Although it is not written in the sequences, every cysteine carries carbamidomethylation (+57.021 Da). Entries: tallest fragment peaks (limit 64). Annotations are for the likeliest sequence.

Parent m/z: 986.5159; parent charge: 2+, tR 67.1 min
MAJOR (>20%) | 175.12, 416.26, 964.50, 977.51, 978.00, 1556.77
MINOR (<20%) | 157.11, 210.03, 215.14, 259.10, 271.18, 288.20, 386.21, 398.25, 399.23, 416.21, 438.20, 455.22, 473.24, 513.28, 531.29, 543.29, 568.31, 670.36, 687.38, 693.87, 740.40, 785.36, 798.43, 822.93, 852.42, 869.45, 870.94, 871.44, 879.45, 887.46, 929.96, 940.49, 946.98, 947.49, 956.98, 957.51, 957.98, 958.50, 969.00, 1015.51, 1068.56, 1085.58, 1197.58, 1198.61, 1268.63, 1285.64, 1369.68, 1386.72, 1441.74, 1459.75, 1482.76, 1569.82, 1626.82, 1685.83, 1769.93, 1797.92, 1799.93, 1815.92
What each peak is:
y1	175.12
y2	288.20
y3	416.26
y4	531.29
y8	957.51
y9	1085.58
y9^2	543.29
y12	1386.72
y12^2	693.87
y16^2	879.45
y17^2	929.96
b2	215.14
b4	386.21
b5	473.24
b7	687.38
b9	887.46
b10	1015.51
b13	1285.64
b14	1441.74
b15	1556.77
b17	1797.92
y1-H2O	157.11
y2-NH3	271.18
y3-H2O	398.25
y3-NH3	399.23
y4-H2O	513.28
y5-NH3	670.36
y6-NH3	798.43
y8-NH3	940.49
y9-NH3	1068.56
y10-NH3	1197.58
y12-NH3	1369.68
y13-NH3	1482.76
y14-NH3	1569.82
y15-NH3	1626.82
y16-NH3^2	870.94
b5-H2O	455.22
b6-H2O	568.31
b8-H2O	740.40
b9-H2O	869.45
b13-NH3	1268.63
a17	1769.93
p-H2O^2	977.51
p-NH3^2	978.00
int NGS	259.10
y16-NH3^2 M+1	871.44
Assignment: LTNGSLTAEQAAQRDQLR
Confidence in the match: 99%
Modifications: none; Molecular formula: C80H138N28O30; Mass error: +2.0 ppm; Intensity explained: 86%; Bonds covered: 13 of 17; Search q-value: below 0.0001; Source protein: Uncharacterized protein (LtaPh_2209500, A0A640KGX4); Organism: Leishmania tarentolae; Residues whose order the peaks leave open: N3-G4, A8-E9, A11-Q13

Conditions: The study covers Leishmania tarentolae and Trypanosoma cruzi cruzi. Protein digestion was performed with trypsin. Data were collected with HCD fragmentation on Q Exactive.